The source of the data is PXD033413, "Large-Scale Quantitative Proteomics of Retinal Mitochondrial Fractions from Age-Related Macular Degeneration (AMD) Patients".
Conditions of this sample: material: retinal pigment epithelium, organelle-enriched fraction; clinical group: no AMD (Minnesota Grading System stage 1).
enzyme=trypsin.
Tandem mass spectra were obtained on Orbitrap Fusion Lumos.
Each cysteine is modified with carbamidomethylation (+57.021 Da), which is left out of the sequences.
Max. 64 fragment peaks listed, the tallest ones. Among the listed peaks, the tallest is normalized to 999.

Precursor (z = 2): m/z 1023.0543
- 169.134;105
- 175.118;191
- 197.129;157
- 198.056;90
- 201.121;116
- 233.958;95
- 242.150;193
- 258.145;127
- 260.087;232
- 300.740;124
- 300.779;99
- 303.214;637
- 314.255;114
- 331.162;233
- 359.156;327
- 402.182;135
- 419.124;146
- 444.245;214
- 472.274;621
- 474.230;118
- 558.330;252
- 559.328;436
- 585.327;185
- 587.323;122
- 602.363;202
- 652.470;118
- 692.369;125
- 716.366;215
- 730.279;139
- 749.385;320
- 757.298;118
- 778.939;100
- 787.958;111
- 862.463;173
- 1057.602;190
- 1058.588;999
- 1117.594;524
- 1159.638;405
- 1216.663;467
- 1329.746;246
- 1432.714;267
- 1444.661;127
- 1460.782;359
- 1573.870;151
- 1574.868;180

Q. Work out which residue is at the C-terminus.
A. Arginine, i.e. R.

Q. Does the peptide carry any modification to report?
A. No, nothing to report.

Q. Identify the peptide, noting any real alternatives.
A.
  GSDVIIMLVGNKTDLADKR: confident, 99%

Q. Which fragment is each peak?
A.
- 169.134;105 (?)
- 175.118;191 (y1)
- 197.129;157 (?)
- 198.056;90 (?)
- 201.121;116 (?)
- 233.958;95 (?)
- 242.150;193 (?)
- 258.145;127 (?)
- 260.087;232 (b3)
- 300.740;124 (?)
- 300.779;99 (?)
- 303.214;637 (y2)
- 314.255;114 (?)
- 331.162;233 (a4)
- 359.156;327 (b4)
- 402.182;135 (?)
- 419.124;146 (?)
- 444.245;214 (?)
- 472.274;621 (?)
- 474.230;118 (?)
- 558.330;252 (?)
- 559.328;436 (?)
- 585.327;185 (b6)
- 587.323;122 (?)
- 602.363;202 (y5)
- 652.470;118 (?)
- 692.369;125 (?)
- 716.366;215 (b7)
- 730.279;139 (?)
- 749.385;320 (?)
- 757.298;118 (?)
- 778.939;100 (?)
- 787.958;111 (?)
- 862.463;173 (?)
- 1057.602;190 (?)
- 1058.588;999 (?)
- 1117.594;524 (y10)
- 1159.638;405 (?)
- 1216.663;467 (y11)
- 1329.746;246 (y12)
- 1432.714;267 (?)
- 1444.661;127 (?)
- 1460.782;359 (y13)
- 1573.870;151 (y14)
- 1574.868;180 (y14 isotope)
Apparently also in the isolation window: IQCEENLTPVIGGYPVEK [z=2] - 242.150 -> b2 | 402.182 -> b3 | 472.274 -> y4 | 749.385 -> y7 | 862.463 -> y8 | 1058.588 -> y10 | 1159.638 -> y11